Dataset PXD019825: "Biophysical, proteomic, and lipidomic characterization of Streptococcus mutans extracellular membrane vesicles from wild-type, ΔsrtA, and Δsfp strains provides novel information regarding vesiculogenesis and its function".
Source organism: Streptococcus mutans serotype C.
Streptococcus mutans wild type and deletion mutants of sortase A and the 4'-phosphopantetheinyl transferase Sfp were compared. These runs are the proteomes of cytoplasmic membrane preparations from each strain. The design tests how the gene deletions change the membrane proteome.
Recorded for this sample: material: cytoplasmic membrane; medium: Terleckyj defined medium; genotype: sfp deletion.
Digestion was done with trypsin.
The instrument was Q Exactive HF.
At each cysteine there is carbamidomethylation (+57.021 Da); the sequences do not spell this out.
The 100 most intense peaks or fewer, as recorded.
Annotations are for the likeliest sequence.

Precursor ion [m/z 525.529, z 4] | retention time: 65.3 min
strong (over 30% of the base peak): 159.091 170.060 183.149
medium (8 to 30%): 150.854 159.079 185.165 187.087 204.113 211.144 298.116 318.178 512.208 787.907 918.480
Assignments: {"318.178": "y3 +NGK", "918.480": "y8", "787.907": "y13++", "298.116": "b2-NH3", "183.149": "internal-PI-CO", "211.144": "internal-PI", "159.091": "immonium W"}
Proposed sequence: WQPINWDLKETELKNGK (prob. 60%)